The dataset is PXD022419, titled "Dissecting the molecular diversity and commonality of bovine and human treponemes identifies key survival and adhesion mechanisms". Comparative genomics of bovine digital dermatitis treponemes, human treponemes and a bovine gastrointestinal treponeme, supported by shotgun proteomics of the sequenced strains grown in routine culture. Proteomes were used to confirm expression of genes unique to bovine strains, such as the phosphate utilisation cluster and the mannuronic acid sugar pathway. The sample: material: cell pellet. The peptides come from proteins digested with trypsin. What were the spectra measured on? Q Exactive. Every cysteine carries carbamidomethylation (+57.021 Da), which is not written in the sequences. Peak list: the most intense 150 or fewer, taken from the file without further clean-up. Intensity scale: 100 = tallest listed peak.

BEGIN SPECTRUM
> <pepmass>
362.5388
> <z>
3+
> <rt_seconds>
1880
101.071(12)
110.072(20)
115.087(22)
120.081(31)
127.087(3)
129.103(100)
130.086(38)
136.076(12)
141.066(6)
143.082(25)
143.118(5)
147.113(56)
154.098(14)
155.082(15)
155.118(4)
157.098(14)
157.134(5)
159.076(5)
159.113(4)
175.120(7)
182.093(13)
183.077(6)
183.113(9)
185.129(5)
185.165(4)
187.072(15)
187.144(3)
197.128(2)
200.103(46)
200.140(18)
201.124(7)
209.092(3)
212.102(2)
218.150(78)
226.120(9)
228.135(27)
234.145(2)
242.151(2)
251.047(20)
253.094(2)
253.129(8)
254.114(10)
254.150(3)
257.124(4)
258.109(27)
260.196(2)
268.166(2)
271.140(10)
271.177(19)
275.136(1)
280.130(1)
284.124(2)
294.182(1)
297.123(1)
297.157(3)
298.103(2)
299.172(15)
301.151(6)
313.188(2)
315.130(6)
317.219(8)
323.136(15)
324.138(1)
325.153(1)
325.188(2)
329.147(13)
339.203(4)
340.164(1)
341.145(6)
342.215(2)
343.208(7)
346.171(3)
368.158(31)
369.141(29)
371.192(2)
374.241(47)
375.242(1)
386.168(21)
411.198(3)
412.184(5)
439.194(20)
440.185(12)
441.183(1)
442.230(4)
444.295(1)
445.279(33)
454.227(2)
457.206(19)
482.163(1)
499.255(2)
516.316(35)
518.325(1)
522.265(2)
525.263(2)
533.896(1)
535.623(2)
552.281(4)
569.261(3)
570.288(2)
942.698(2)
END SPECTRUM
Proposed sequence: QAADALAAGVAK
Conf.: 99%
Modified residues: none
Chemical formula: C46H80N14O16
Monoisotopic mass: 1084.5877 Da
Intensity explained: 73%
Cleavages seen: 10 of 11
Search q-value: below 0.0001
What each peak is: 129.103 is y1-H2O; 218.150 is y2; 147.113 is y1; 374.241 is y4; 200.103 is b2; 130.086 is y1-NH3; 516.316 is y6; 445.279 is y5; 368.158 is b4-H2O; 369.141 is b4-NH3; 228.135 is AGV internal; 258.109 is AAD internal; 143.082 is AA internal; 115.087 is AA-CO internal; 386.168 is b4; 439.194 is b5-H2O; 457.206 is b5; 200.140 is y2-H2O; 187.072 is AD internal; 299.172 is AAGV internal; 157.098 is GV internal; 329.147 is AADA internal; 182.093 is b2-H2O; 101.071 is a1; 254.114 is b3-NH3; 271.140 is b3; 253.129 is b3-H2O; 317.219 is y3; 201.124 is y2-NH3; 183.077 is b2-NH3; 157.134 is AL-CO internal; 159.076 is AD-CO internal; 185.129 is AL internal; 552.281 is b6-H2O; 159.113 is y3 2+; 313.188 is LAAG internal; 371.192 is ADAL internal; 570.288 is b6; 375.242 is y4 isotope